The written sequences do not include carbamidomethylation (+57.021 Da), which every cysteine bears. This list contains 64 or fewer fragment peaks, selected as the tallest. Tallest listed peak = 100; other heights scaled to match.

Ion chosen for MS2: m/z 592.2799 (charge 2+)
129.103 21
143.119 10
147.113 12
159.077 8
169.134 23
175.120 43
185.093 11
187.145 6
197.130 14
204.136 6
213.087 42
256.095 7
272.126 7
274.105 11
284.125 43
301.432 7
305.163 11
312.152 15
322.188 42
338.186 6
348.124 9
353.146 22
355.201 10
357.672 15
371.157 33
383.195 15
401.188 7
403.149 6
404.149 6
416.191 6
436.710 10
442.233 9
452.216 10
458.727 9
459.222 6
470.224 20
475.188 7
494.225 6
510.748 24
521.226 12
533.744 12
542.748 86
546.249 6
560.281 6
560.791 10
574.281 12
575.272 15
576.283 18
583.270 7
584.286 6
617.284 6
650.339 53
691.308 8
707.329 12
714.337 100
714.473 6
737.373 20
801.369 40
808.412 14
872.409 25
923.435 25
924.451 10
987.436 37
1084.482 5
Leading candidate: VPDASPASM(ox)HR
Confidence: 0.99
Also possible: -
Calculated mass: 1182.5452 Da
Source protein: Acid sphingomyelinase-like phosphodiesterase (smpdl3b, A0A8M1P530)
Protein's organism: Danio rerio
Precursor neutral mass: 1182.545 Da
Fragment assignments: {"159.08": "internal AS", "169.13": "a2", "175.12": "y1", "185.09": "internal SP", "197.13": "b2", "213.09": "internal PD", "256.10": "internal DAS-H2O", "274.11": "internal DAS", "284.13": "internal PDA", "312.15": "b3", "355.20": "a4", "357.67": "y6++", "371.16": "internal PDAS", "383.20": "b4", "401.19": "y7++", "436.71": "y8++", "442.23": "a5", "452.22": "b5-H2O", "459.22": "y3", "470.22": "b5", "494.23": "y9++", "510.75": "y10-CH4SO++", "533.74": "y10-H2O++", "542.75": "y10++", "546.25": "y4", "560.28": "parent-CH4SO++", "583.27": "parent-H2O++", "617.28": "y5", "650.34": "y6-CH4SO", "707.33": "b8-H2O", "714.34": "y6", "737.37": "y7-CH4SO", "801.37": "y7", "808.41": "y8-CH4SO", "872.41": "y8", "923.44": "y9-CH4SO", "987.44": "y9", "1084.48": "y10"}

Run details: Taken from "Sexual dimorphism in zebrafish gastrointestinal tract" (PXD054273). This sample is of Danio rerio origin. Experimental condition: material: gastrointestinal tract. Protease for the digest: trypsin. Instrument = Q Exactive HF; fragmentation = HCD.